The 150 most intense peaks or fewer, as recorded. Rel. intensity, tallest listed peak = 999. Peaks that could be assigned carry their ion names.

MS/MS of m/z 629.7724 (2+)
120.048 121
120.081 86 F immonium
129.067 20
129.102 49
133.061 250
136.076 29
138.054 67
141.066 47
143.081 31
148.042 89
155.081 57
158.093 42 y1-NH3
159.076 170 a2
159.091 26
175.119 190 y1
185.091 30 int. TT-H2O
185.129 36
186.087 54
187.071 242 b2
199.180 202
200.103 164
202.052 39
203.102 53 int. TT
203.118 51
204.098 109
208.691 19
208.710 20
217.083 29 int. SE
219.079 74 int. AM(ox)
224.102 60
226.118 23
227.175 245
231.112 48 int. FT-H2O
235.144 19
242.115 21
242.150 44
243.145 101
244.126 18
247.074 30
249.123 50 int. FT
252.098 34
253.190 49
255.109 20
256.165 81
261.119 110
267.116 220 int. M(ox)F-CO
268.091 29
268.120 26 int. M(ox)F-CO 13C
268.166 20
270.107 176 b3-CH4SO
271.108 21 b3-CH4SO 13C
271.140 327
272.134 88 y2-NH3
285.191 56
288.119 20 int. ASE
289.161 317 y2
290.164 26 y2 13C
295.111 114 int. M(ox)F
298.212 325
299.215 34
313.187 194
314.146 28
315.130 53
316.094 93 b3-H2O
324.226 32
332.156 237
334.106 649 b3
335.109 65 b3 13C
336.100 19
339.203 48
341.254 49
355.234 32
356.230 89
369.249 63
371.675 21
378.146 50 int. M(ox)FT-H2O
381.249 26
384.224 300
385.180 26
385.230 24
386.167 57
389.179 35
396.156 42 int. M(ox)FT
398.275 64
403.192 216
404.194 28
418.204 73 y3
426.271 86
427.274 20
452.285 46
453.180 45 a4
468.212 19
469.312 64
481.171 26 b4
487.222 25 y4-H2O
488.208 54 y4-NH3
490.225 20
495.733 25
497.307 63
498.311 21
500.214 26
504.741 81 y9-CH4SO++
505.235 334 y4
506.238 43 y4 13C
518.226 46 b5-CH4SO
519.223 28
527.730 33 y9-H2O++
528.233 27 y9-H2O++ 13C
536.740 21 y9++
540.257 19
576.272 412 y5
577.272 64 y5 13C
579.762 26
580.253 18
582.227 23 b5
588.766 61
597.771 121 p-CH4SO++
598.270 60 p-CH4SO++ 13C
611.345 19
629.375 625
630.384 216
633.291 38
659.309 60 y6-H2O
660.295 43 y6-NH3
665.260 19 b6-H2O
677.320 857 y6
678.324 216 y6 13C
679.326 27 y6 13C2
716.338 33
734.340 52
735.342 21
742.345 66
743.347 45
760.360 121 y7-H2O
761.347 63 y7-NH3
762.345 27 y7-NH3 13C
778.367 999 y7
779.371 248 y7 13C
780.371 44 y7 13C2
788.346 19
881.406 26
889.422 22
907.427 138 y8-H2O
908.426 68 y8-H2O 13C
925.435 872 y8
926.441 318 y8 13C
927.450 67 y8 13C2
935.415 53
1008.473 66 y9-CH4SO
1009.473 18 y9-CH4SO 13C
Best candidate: DAM(ox)FTTASENR
P(correct): 99%
Modified residues: oxidation on M3; Molecular formula: C50H79N15O21S; Intensity explained: 57%; Bond coverage: 9 of 10; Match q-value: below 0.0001; Observed mass: 1257.530 Da

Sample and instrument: Enzyme used for proteolysis: trypsin. Instrument used: Q Exactive. Fragmentation used: HCD.